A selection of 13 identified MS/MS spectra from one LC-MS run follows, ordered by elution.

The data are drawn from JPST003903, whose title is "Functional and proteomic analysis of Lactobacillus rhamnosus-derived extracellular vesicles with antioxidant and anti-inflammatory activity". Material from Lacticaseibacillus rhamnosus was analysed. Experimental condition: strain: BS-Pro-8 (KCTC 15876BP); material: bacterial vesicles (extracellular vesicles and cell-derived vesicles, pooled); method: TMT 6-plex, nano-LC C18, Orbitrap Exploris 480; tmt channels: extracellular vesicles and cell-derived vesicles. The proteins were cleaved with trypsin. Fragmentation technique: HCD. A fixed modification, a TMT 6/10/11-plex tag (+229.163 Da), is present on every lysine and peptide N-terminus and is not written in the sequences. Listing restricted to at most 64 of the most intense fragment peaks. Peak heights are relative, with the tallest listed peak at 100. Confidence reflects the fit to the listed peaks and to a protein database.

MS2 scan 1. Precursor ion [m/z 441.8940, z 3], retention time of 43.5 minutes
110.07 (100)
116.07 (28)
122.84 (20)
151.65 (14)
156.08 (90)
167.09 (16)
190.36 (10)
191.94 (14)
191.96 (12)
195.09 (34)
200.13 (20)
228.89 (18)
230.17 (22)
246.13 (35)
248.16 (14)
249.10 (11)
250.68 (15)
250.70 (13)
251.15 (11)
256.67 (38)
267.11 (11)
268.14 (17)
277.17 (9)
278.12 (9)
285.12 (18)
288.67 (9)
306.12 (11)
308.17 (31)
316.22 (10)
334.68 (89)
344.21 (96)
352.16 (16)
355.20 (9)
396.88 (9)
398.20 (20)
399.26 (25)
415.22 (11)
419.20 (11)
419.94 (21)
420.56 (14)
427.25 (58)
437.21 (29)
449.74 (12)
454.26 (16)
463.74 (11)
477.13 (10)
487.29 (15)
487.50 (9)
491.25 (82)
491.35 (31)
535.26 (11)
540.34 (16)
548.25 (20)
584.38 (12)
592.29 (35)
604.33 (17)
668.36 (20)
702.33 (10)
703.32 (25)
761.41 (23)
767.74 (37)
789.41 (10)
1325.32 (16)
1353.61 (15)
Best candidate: NM[Oxidation]IQGHLEH, probability 0.99
PTMs: oxidation on M2; Precursor error: -0.2 ppm; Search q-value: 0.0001
Marked peaks:
ion	m/z
Imm-H	110.07
y1	156.08
whole tag	230.17
y2-H2O	267.11
y4^2	268.14
y2	285.12
internal GHL	308.17
a1	316.22
b1	344.21
y6-NH3^2	352.16
y3	398.20
p-CH4SO^3	420.56
b2-CH4SO	427.25
internal GHLE	437.21
b6^2	463.74
b2	491.25
y4	535.26
b3-CH4SO	540.34
y5	592.29
b3	604.33
y6-H2O	702.33
y6-NH3	703.32
a5	761.41
b5	789.41

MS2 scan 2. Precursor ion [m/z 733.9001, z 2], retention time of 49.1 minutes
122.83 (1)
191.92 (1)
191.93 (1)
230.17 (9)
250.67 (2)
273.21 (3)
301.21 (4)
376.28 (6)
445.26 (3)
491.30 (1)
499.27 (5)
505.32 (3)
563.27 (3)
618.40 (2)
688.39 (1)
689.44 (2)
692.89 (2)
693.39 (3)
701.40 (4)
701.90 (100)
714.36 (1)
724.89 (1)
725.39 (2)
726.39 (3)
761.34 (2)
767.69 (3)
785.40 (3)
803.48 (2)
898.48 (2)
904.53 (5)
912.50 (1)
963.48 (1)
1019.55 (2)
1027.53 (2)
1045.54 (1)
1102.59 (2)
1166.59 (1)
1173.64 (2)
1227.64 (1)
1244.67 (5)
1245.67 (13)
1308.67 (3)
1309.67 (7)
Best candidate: AM[Oxidation]DTNAIEK, probability 0.99
PTMs: oxidation on M2; Precursor error: +0.3 ppm; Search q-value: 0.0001
Marked peaks:
ion	m/z
whole tag	230.17
a1	273.21
b1	301.21
y1	376.28
b3-CH4SO	499.27
y2	505.32
b3	563.27
y3	618.40
y4	689.44
p-CH4SO^2	701.90
b5-CH4SO	714.36
p-H2O^2	724.89
p-H2O^2 iso1	725.39
b5-NH3	761.34
b6-CH4SO	785.40
y5	803.48
b7-CH4SO	898.48
y6	904.53
y7	1019.55
b8-CH4SO	1027.53
y8-CH4SO	1102.59
y8	1166.59

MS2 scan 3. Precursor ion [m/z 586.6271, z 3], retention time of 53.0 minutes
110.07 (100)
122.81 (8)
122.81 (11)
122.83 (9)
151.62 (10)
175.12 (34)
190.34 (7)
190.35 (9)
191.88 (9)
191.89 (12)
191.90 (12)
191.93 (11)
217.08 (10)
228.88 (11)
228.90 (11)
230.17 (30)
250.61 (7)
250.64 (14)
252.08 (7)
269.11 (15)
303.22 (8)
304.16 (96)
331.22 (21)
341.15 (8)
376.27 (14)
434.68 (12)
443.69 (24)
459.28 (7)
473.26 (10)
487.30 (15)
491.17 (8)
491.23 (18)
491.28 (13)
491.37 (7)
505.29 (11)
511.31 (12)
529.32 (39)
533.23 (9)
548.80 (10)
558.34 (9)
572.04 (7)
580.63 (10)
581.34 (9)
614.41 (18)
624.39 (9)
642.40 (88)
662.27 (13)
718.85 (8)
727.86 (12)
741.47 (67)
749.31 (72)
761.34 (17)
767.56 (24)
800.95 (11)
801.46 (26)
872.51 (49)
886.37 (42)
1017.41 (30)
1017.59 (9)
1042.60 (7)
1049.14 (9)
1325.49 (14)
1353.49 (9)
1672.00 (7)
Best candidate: TPTLVMHSENDER, probability 0.99
PTMs: only the fixed ones; Precursor error: -1.3 ppm; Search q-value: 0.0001
Marked peaks:
ion	m/z
Imm-H	110.07
y1	175.12
internal SE	217.08
whole tag	230.17
internal MH	269.11
a1	303.22
y2	304.16
b1	331.22
y7-H2O^2	434.68
y7^2	443.69
b7^2	505.29
b3-H2O	511.31
b3	529.32
y4	533.23
b8^2	548.80
p-H2O^3	580.63
a4	614.41
b4-H2O	624.39
b4	642.40
y5	662.27
b11-H2O^2	718.85
b11^2	727.86
b5	741.47
y6	749.31
b6	872.51
y7	886.37
y8	1017.41

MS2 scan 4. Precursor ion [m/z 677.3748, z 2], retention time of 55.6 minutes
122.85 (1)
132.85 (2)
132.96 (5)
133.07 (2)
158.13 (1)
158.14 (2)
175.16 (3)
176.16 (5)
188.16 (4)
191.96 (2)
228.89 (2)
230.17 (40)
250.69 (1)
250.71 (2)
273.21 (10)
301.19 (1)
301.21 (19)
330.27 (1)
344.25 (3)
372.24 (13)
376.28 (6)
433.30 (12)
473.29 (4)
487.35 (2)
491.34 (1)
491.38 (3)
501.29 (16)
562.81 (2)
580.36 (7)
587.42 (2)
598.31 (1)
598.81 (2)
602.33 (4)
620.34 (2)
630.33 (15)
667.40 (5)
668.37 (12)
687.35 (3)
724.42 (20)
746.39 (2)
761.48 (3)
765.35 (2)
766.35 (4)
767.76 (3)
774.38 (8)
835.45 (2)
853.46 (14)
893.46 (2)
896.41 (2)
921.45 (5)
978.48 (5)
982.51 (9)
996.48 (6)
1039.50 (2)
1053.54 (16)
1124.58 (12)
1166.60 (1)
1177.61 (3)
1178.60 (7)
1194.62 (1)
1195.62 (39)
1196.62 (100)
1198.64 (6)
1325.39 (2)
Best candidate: AAEEGSFGK, probability 0.99
PTMs: only the fixed ones; Precursor error: +0.6 ppm; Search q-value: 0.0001
Marked peaks:
ion	m/z
whole tag	230.17
a1	273.21
b1	301.21
a2	344.25
b2	372.24
y1	376.28
y2	433.30
a3	473.29
b3	501.29
y3	580.36
a4	602.33
b4	630.33
y4	667.40
p-H2O^2	668.37
b5	687.35
y5	724.42
a6	746.39
b6	774.38
y6-H2O	835.45
y6	853.46
a7	893.46
b7	921.45
b8	978.48
y7	982.51
y8	1053.54

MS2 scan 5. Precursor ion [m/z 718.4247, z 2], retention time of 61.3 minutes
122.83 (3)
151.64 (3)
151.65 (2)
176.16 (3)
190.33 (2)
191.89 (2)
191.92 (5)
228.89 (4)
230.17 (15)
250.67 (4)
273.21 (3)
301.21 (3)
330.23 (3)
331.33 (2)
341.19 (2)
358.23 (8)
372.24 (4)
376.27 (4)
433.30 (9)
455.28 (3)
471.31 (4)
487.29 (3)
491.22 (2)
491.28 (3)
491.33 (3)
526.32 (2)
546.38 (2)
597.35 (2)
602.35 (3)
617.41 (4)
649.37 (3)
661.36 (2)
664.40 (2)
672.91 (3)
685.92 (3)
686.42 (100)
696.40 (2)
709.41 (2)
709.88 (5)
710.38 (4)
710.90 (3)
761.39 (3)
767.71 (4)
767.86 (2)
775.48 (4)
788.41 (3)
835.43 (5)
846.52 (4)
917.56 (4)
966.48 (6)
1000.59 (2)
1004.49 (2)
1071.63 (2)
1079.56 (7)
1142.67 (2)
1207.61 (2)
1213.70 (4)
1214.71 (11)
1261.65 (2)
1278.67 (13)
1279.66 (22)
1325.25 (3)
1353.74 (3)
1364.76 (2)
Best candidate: AAM[Oxidation]AAGTALGK, probability 0.90
PTMs: oxidation on M3; Precursor error: +5.4 ppm; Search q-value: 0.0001; Protein: Adenylate kinase (adk, A0A0D6U9Y2); Protein positions: 37-47
Marked peaks:
ion	m/z
whole tag	230.17
a1	273.21
b1	301.21
b2	372.24
y1	376.27
y2	433.30
b3-CH4SO	455.28
a3	491.28
b4-CH4SO	526.32
y3	546.38
b5-CH4SO	597.35
y4	617.41
b5	661.36
p-CH4SO^2	686.42
p-H2O^2	709.41
y6	775.48
y7	846.52
y8	917.56
y9-CH4SO	1000.59
y10-CH4SO	1071.63
Probable co-eluting peptide: QLMGESEGK [z=2] - b2 471.31, b3 602.35, y4 649.37, b5 788.41, y6 835.43, b7 1004.49, y8 1079.56

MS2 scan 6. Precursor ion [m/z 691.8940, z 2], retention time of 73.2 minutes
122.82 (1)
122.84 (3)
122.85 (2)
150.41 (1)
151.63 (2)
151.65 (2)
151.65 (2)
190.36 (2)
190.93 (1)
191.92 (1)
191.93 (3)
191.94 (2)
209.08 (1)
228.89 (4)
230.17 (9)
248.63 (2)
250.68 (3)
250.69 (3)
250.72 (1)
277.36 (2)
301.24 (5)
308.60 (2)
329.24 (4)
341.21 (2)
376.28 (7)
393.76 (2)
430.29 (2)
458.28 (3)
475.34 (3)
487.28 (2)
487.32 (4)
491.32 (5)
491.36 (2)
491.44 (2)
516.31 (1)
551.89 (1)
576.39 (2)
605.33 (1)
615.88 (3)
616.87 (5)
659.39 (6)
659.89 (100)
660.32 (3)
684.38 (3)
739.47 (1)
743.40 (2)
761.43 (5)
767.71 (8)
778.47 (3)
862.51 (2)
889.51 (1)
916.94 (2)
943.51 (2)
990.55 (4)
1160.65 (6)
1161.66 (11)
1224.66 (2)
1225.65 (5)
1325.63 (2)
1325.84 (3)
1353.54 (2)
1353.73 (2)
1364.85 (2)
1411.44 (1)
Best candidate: VEM[Oxidation]AMTVK, probability 0.90
PTMs: oxidation on M3; Precursor error: +1.4 ppm; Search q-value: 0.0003; Protein: FMN-binding domain-containing protein (BWR10_11045, A0A0E3CLJ0); Protein positions: 75-82
Marked peaks:
ion	m/z
whole tag	230.17
a1	301.24
b1	329.24
y1	376.28
a2	430.29
b2	458.28
y2	475.34
y3	576.39
p-CH4SO^2	659.89
b5-CH4SO	743.40
y5	778.47
b7-CH4SO	943.51
y7-CH4SO	990.55

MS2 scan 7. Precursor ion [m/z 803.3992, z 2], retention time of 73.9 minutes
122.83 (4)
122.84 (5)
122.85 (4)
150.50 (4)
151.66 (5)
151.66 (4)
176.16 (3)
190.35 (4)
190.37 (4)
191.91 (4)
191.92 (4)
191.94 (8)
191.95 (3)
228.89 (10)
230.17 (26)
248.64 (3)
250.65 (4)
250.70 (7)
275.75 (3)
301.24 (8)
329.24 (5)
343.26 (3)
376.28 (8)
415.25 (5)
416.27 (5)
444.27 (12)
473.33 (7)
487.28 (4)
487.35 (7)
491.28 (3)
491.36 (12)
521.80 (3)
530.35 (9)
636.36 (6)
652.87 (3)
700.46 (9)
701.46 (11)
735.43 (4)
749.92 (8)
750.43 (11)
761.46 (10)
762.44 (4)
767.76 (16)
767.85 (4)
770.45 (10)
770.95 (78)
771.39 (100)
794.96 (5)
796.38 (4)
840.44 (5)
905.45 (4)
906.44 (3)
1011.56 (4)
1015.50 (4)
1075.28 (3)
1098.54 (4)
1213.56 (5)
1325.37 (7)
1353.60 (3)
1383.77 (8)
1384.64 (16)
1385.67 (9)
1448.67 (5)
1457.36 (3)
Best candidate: VDM[Oxidation]SEYMEK, probability 0.90
PTMs: oxidation on M3; Precursor error: +0.4 ppm; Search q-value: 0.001
Marked peaks:
ion	m/z
whole tag	230.17
a1	301.24
b1	329.24
y1	376.28
a2	416.27
b2	444.27
y3	636.36
b6-CH4SO	906.44
y6	1015.50
y7-CH4SO	1098.54
y8-CH4SO	1213.56

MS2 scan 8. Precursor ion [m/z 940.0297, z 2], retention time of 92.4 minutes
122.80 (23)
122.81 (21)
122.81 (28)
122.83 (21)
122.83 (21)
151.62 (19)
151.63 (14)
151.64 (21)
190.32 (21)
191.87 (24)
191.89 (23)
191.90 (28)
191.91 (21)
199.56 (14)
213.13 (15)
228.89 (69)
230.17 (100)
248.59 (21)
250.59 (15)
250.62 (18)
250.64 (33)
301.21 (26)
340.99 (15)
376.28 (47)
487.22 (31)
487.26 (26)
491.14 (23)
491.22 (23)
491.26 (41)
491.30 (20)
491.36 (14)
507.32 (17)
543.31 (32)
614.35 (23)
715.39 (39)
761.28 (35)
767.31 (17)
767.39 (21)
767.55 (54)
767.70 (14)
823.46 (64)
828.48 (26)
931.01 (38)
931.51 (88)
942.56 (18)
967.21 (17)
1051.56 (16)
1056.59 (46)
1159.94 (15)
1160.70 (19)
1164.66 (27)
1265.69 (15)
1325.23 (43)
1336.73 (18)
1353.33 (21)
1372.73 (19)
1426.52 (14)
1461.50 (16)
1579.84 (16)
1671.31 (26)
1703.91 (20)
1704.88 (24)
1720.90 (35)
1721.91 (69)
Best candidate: ANQATLLDTNTMK, probability 0.90
PTMs: only the fixed ones; Precursor error: +8.6 ppm; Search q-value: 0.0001; Protein: Galactokinase (galK, Q29ZI9); Protein positions: 183-195
Marked peaks:
ion	m/z
whole tag	230.17
b1	301.21
y1	376.28
y2	507.32
b3	543.31
b4	614.35
b5	715.39
y5	823.46
b6	828.48
p-H2O^2	931.01
p-NH3^2	931.51
y7	1051.56
b8	1056.59
y8	1164.66
y9	1265.69
y10	1336.73
b11	1372.73

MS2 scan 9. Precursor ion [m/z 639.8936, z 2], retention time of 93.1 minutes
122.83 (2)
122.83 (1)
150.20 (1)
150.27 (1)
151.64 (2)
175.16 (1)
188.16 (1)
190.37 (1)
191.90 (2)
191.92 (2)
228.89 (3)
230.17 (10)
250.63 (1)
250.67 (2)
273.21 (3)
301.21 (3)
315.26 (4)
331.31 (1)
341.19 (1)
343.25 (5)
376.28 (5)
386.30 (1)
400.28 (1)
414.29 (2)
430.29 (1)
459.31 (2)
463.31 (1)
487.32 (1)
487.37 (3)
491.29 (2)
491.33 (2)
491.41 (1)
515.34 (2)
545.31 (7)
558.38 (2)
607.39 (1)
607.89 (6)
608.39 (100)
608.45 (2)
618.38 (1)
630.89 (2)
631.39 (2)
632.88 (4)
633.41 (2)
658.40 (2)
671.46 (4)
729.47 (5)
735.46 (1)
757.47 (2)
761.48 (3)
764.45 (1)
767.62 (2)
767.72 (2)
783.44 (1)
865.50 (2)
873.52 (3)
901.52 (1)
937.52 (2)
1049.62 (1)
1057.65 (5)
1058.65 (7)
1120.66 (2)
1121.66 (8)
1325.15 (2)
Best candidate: AITMGISK, probability 0.90
PTMs: only the fixed ones; Precursor error: -4.4 ppm; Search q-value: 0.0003; Protein: Class II fructose-1,6-bisphosphate aldolase (fba, A0A0D6UFA6); Protein positions: 220-227
Marked peaks:
ion	m/z
whole tag	230.17
a1	273.21
b1	301.21
y1	376.28
a2	386.30
b2	414.29
y2	463.31
b3	515.34
y3-H2O	558.38
p-H2O^2	630.89
p-NH3^2	631.39
y4	633.41
y5	764.45
y6	865.50

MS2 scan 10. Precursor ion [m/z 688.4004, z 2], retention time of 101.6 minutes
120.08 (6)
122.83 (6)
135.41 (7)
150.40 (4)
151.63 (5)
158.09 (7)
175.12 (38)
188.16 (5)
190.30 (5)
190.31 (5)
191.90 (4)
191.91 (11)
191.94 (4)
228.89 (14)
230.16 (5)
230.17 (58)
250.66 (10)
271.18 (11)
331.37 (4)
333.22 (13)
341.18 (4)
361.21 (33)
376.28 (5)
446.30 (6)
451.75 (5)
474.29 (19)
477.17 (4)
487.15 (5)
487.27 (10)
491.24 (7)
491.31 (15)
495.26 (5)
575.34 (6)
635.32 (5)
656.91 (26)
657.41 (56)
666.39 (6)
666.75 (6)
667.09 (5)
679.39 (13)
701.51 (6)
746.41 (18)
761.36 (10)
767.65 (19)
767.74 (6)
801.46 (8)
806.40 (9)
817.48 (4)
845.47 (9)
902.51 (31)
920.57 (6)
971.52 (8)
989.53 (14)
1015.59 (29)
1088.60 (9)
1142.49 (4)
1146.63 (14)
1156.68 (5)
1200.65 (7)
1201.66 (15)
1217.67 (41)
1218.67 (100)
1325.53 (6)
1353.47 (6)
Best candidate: MITNGVGSVLR, probability 0.98
PTMs: only the fixed ones; Precursor error: +0.5 ppm; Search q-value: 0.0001; Protein: Transcriptional regulator (BWR10_10585, A0A0D6U5T3); Protein positions: 1-11
Marked peaks:
ion	m/z
y1-NH3	158.09
y1	175.12
whole tag	230.17
y2-NH3	271.18
a1	333.22
b1	361.21
a2	446.30
b2	474.29
b3	575.34
p-H2O^2	679.39
b5	746.41
y8	801.46
a6	817.48
b6	845.47
b8-H2O	971.52
b8	989.53
y10	1015.59
b9	1088.60

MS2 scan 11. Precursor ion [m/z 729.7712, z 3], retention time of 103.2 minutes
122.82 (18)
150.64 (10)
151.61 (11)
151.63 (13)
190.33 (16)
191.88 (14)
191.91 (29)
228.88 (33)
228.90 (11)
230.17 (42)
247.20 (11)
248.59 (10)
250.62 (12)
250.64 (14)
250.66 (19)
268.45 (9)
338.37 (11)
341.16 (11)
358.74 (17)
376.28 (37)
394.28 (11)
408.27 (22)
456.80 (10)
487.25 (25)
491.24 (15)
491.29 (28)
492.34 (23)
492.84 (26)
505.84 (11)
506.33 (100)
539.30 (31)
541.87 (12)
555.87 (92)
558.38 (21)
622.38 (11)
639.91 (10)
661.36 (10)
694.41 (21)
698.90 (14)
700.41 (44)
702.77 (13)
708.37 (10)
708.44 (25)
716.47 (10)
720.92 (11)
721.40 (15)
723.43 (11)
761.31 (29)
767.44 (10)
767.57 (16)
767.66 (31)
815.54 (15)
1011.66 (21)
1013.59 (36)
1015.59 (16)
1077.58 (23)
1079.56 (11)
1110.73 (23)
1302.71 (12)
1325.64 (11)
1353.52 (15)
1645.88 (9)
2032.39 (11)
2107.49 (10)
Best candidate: EKVPVVPADATM[Oxidation]VK, probability 0.99
PTMs: oxidation on M12; Precursor error: -1.6 ppm; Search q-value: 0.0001
Marked peaks:
ion	m/z
whole tag	230.17
b2^2	358.74
y1	376.28
b3^2	408.27
b4^2	456.80
b5^2	506.33
y8^2	539.30
b6^2	555.87
y3-CH4SO	558.38
y3	622.38
b8^2	639.91
p-CH4SO^3	708.44
b2	716.47
y4	723.43
b3	815.54
b5	1011.66
y8-CH4SO	1013.59
y8	1077.58
b6	1110.73

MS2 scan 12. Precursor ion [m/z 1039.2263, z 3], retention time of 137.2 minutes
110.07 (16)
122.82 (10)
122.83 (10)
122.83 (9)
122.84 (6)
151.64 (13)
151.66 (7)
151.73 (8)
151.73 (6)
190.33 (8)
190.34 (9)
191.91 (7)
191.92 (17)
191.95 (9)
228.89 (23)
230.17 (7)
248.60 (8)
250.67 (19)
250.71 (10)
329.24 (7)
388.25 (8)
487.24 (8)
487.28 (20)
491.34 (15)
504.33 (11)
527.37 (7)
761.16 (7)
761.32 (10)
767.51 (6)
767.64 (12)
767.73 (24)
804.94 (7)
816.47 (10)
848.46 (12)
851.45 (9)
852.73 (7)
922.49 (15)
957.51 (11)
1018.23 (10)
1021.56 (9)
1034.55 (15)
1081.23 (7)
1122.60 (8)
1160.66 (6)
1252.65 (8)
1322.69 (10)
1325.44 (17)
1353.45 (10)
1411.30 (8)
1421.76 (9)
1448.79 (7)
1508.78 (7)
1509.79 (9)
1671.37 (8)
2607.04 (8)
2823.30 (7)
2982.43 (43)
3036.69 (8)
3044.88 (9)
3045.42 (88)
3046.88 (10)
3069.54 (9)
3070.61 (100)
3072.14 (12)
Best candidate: VVVTGM[Oxidation]GTVNPLGHSVAETVATMDAGK, probability 0.90
PTMs: oxidation on M6; Precursor error: +3.6 ppm; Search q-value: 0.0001
Marked peaks:
ion	m/z
Imm-H	110.07
whole tag	230.17
b1	329.24
y3	504.33
b3	527.37
y6	851.45
y7	922.49
y8	1021.56
y9	1122.60
y11	1322.69
y12	1421.76
y13	1508.78
y13 iso1	1509.79

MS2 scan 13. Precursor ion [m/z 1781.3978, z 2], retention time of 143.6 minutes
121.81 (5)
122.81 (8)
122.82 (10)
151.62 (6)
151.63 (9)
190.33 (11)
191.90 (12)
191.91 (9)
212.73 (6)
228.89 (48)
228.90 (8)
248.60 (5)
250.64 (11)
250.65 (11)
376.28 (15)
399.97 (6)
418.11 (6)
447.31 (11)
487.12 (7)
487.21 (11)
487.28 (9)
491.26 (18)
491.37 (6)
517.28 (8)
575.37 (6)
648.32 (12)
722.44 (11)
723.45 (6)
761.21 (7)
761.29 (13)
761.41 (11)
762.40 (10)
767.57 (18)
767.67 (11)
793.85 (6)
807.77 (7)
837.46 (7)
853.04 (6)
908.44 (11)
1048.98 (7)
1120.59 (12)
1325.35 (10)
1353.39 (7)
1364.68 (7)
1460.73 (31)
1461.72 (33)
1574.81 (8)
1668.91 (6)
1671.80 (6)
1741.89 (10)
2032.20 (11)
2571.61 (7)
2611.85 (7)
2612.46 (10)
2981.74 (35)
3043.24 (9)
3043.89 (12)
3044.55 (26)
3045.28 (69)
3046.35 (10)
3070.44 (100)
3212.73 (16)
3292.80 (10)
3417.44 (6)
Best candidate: SAEMIM[Oxidation]GPQDDIATVALLPNEGPEDFQAK, probability 0.90
PTMs: oxidation on M6; Precursor error: +0.7 ppm; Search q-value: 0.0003
Marked peaks:
ion	m/z
y1	376.28
y2	447.31
b3	517.28
y3	575.37
b4	648.32
y4	722.44
b5	761.41
y5	837.46
b6	908.44
y8	1120.59
y11	1460.73